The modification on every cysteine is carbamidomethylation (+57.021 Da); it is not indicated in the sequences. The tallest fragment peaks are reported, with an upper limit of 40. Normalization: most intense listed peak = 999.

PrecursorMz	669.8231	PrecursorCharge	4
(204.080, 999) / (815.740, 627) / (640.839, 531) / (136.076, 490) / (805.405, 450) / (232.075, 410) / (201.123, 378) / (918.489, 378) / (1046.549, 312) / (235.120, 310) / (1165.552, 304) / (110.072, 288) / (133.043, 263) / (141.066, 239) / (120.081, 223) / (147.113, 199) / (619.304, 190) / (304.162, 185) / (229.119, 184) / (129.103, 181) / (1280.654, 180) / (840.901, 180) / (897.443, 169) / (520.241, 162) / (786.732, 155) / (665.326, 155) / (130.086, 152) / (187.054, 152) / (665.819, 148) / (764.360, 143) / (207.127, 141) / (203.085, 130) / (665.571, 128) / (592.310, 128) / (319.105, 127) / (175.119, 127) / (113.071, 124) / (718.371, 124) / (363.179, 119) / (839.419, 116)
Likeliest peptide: CASGSTRGYDELVPHQISVVSEER
Match probability: 0.99
Modifications: only the fixed ones
Theoretical neutral mass: 2675.2609 Da
Bond coverage: 13 of 23
Source protein: Glycogen debranching enzyme (AGL, P35573)
Protein positions: 652-675
Fragment annotation:
ion	m/z
a2	204.08
y22³⁺	815.74
y11²⁺	640.84
Y immonium	136.08
y7	805.41
b2	232.08
int(IS)	201.12
y8	918.49
y9	1046.55
int(PH)	235.12
H immonium	110.07
a1	133.04
y5	619.30
y2	304.16
y11	1280.65
y4	520.24
y21³⁺	786.73
prec-H2O⁴⁺	665.33
prec-NH3⁴⁺ isotope	665.82
prec-NH3⁴⁺	665.57
y10²⁺	592.31
b3	319.11
y1	175.12
y6	718.37
int(PHQ)	363.18
y23³⁺	839.42

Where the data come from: Derived from Homo sapiens. The sample: method: Q Exactive, LC-MS/MS. Fragmentation | HCD.